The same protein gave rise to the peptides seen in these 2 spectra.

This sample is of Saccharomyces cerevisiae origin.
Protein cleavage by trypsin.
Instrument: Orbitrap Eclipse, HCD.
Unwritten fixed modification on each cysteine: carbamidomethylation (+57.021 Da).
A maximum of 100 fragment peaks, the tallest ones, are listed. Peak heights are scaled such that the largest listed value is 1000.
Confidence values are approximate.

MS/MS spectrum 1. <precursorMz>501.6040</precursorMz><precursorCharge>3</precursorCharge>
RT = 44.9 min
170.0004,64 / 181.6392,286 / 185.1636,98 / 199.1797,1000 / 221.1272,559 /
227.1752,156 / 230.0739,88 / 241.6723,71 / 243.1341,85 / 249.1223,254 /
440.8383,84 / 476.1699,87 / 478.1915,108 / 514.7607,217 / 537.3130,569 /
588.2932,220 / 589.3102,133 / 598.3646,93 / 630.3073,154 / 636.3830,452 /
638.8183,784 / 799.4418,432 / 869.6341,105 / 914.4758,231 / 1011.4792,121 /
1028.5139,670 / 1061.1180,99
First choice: LITFNDYVSFRK
Estimated probability: 99%
Fragment annotation: 199.1797 a2 | 221.1272 internal TF-CO | 227.1752 b2 | 249.1223 internal TF | 478.1915 internal TFND | 514.7607 y8++ | 537.3130 y4 | 588.2932 y9++ | 630.3073 y10-NH3++ | 636.3830 y5 | 638.8183 y10++ | 799.4418 y6 | 914.4758 y7 | 1011.4792 y8-NH3 | 1028.5139 y8

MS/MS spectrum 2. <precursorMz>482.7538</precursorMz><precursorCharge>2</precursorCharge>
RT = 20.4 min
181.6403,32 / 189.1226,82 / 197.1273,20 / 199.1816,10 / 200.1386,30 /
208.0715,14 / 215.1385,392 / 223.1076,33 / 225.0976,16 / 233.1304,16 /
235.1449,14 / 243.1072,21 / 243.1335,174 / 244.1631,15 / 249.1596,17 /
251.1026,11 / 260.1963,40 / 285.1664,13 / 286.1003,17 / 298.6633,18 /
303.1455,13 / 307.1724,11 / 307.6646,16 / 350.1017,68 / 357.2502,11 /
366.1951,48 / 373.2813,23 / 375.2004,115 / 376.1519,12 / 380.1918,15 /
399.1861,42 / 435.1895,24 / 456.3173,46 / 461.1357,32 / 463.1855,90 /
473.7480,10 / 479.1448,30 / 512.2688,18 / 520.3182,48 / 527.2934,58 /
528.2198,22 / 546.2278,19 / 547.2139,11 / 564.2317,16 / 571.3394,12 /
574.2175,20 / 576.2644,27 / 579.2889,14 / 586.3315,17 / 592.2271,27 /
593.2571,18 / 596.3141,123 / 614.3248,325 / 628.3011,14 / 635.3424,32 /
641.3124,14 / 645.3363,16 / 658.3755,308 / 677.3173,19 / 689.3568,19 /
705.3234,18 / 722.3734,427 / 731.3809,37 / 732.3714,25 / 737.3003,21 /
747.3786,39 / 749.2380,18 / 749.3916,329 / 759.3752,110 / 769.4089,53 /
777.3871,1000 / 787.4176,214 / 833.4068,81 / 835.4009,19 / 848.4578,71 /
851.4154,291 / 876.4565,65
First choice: IESDM(+15.99)LIK
Estimated probability: 99%
Fragment annotation: 215.1385 a2 | 243.1335 b2 | 260.1963 y2 | 350.1017 internal SDM(+15.99) | 373.2813 y3 | 376.1519 internal DM(+15.99)L | 456.3173 y4-CH4SO | 463.1855 internal SDM(+15.99)L | 473.7480 prec-H2O++ | 479.1448 internal ESDM(+15.99) | 520.3182 y4 | 564.2317 a5 | 574.2175 b5-H2O | 592.2271 b5 | 635.3424 y5 | 641.3124 b6-CH4SO | 658.3755 y6-CH4SO | 722.3734 y6 | 787.4176 y7-CH4SO | 833.4068 y7-H2O | 851.4154 y7

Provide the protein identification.
Putative Xaa-Pro aminopeptidase FRA1 (FRA1, Q07825).

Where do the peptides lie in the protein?
LITFNDYVSFRK (238-249), IESDMLIK (673-680).

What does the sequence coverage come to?
Of 749 residues, they cover 20 (3%).